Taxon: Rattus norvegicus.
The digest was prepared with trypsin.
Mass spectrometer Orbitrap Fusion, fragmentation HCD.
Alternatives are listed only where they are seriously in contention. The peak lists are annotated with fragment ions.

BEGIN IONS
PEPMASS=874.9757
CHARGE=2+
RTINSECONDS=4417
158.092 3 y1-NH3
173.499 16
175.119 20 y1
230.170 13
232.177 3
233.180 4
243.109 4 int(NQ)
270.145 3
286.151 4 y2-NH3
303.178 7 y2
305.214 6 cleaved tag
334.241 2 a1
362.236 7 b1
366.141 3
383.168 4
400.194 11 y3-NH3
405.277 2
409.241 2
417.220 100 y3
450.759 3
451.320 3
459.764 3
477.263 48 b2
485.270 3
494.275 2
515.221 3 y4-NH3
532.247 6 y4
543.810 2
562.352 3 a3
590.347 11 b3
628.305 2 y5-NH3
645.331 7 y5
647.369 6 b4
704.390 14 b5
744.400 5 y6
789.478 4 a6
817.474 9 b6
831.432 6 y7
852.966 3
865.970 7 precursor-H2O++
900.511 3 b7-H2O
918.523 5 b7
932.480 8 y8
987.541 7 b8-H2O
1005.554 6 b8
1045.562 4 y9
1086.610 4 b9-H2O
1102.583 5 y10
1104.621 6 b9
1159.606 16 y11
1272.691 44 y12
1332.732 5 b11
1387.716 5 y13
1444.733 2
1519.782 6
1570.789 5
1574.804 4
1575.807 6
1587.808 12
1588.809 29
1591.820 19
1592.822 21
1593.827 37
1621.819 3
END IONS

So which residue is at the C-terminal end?
Arginine (R)

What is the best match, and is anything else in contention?
[TMTpro]-GDIGGLTSVLDNQR [high]

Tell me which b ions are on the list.
b1, b2, b3, b4, b5, b6, b7, b8, b9 and b11.